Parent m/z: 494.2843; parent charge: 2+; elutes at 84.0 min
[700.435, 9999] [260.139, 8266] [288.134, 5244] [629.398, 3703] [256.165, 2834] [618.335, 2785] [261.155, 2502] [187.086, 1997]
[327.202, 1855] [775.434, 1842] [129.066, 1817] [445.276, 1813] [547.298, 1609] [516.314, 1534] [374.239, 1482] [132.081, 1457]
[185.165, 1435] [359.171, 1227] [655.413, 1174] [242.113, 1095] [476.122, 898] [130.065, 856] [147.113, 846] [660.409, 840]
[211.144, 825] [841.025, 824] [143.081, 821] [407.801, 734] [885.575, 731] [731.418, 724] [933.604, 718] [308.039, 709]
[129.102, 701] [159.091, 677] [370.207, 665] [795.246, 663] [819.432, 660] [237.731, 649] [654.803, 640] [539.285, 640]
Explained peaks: 147.11 = y1+, 261.16 = y2+, 374.24 = y3+, 445.28 = y4+, 516.31 = y5+, 629.40 = y6+, 700.44 = y7+, 288.13 = b2+, 359.17 = b3+, 129.10 = y1-H2O+, 260.14 = a2+, 143.08 = int(AA), 256.17 = int(ALA), 327.20 = int(ALAA), 370.21 = int(AALN), 159.09 = Imm-W
Ranked matches:
- TWALAALNK | 99%
Monoisotopic mass: 986.5549 Da
Precursor error: -0.9 ppm
Intensity explained: 63%
Backbone bonds with an ion: 7 of 8
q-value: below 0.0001
Measured neutral mass: 986.554 Da

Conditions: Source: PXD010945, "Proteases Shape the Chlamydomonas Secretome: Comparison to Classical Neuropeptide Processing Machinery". Sampled organism(s): Chlamydomonas reinhardtii. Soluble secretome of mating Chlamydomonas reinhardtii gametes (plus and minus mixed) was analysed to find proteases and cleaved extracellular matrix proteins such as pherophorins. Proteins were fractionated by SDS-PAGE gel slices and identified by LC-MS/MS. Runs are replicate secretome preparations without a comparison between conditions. Sample details: material: soluble secretome of mating gametes; extract: SDS-PAGE gel slice, tryptic digest. Proteolytic enzyme: trypsin. What were the spectra measured on? Orbitrap Fusion.